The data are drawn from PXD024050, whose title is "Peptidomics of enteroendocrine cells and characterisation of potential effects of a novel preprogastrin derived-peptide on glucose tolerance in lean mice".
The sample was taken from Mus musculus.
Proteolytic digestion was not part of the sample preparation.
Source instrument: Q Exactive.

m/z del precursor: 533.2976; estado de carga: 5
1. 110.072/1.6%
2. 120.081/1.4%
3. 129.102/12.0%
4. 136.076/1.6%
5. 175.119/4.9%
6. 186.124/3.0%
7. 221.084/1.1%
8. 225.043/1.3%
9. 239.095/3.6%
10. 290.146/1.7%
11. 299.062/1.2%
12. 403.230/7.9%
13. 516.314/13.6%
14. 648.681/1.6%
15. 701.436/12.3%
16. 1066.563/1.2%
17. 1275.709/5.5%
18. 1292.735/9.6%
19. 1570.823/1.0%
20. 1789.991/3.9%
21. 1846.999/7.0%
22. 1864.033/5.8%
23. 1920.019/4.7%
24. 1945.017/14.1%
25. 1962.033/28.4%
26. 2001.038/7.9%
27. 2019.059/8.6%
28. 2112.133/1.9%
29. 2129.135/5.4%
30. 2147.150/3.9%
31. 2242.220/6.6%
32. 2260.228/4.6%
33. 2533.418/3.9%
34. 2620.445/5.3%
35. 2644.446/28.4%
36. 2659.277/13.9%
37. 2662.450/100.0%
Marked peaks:
175.119 y1
186.124 internal GK
290.146 y2
403.230 y3
516.314 y4
701.436 y6
1275.709 b11-NH3
1292.735 b11
1789.991 b15
1846.999 b16
1945.017 b17-NH3
1962.033 b17
2001.038 b18-H2O
2019.059 b18
2129.135 b19-H2O
2147.150 b19
2242.220 b20-H2O
2260.228 b20
2533.418 y22
2662.450 precursor
Peptide: EGIRRVGRRPDQQLQGDGKLIDR (90%)
Chemical formula: C110H192N42O35; Mass error: -0.7 ppm; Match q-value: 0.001